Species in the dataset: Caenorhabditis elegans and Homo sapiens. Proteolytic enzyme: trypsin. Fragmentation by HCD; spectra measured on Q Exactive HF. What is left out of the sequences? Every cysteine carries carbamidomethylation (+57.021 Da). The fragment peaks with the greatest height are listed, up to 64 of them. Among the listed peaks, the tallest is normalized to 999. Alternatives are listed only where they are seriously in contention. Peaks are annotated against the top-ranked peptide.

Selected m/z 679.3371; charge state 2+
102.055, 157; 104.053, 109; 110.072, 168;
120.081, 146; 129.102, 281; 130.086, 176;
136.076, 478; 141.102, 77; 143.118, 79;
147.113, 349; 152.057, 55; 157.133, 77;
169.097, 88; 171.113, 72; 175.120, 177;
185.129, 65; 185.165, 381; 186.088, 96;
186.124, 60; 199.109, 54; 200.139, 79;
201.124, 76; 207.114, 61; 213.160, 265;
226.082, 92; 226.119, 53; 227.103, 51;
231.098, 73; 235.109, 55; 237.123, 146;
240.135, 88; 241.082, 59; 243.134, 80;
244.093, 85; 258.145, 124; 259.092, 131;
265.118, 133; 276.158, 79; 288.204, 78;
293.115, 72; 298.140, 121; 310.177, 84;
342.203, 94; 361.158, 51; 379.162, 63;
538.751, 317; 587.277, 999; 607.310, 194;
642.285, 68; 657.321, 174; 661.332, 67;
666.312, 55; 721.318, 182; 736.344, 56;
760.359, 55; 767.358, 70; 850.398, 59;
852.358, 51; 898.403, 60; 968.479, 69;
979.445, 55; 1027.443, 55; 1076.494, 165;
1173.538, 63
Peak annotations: 147.11 y(1) +K, 276.16 y(2) +E, 850.40 y(7), 979.45 y(8) +E, 1076.49 y(9) +P, 538.75 y(9)^2, 1173.54 y(10) +P, 587.28 y(10)^2, 185.13 b(2) +LA, 129.10 y(1)-H2O, 130.09 y(1)-NH3, 258.15 y(2)-H2O, 157.13 a(2), 666.31 internal PPENVE, 102.06 Imm-E, 104.05 Imm-M
Best match: LAPPENVETMEK - 99%
Calculated mass: 1356.6595 Da | Mass error: +0.1 ppm | Intensity explained: 38% | Bond coverage: 6 of 11 | Species: Caenorhabditis elegans